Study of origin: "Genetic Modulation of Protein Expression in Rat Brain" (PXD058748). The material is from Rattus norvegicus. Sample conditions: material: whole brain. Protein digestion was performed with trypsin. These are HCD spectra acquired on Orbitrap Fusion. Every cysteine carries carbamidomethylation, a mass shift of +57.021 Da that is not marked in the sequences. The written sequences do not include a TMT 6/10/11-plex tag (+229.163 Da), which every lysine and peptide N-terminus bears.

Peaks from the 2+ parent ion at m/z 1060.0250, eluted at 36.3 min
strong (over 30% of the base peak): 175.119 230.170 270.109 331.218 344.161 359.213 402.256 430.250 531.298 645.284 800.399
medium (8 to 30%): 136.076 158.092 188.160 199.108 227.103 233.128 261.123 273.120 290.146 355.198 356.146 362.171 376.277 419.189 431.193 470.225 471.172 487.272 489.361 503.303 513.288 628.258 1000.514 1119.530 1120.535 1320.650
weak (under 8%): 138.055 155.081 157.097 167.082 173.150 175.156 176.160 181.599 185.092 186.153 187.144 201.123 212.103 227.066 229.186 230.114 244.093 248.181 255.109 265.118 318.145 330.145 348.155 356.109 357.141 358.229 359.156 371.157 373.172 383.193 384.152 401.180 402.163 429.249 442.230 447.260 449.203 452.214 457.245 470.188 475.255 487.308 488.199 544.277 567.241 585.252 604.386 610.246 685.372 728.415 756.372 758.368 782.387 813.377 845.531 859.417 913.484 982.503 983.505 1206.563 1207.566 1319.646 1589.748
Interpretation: EATPGDISPYTIPEEDR 0.99
Monoisotopic mass: 2118.0320 Da
Bonds covered: 13 of 16
Precursor neutral mass: 2118.035 Da
Order taken from the database: P4-G5, P9-Y10, P13-E14
Ion assignments:
m/z 136.08: imm(Y)
m/z 155.08: internal PG
m/z 157.10: internal SP-CO
m/z 158.09: y1-NH3
m/z 167.08: internal SP-H2O
m/z 175.12: y1
m/z 185.09: internal SP
m/z 199.11: internal TP
m/z 201.12: internal IS
m/z 227.10: internal PE
m/z 230.17: intact tag
m/z 233.13: internal PY-CO
m/z 261.12: internal PY
m/z 265.12: internal YT
m/z 270.11: internal PGD
m/z 273.12: y2-NH3
m/z 290.15: y2
m/z 330.15: internal SPY-H2O
m/z 331.22: a1
m/z 344.16: internal PYT-H2O
m/z 348.16: internal SPY
m/z 356.15: internal PEE
m/z 359.21: b1
m/z 362.17: internal PYT
m/z 371.16: internal TPGD
m/z 373.17: internal GDIS
m/z 383.19: internal PGDI
m/z 401.18: y3-H2O
m/z 402.16: y3-NH3
m/z 402.26: a2
m/z 419.19: y3
m/z 430.25: b2
m/z 449.20: internal SPYT
m/z 470.23: internal PGDIS
m/z 471.17: internal PEED
m/z 475.26: internal PYTI
m/z 503.30: a3
m/z 513.29: b3-H2O
m/z 531.30: b3
m/z 628.26: y5-NH3
m/z 645.28: y5
m/z 685.37: b5
m/z 758.37: y6
m/z 782.39: b6-H2O
m/z 800.40: b6
m/z 859.42: y7
m/z 913.48: b7
m/z 982.50: b8-H2O
m/z 983.51: b8-H2O 13C
m/z 1000.51: b8
m/z 1119.53: y9
m/z 1120.54: y9 13C
m/z 1206.56: y10
m/z 1207.57: y10 13C
m/z 1319.65: y11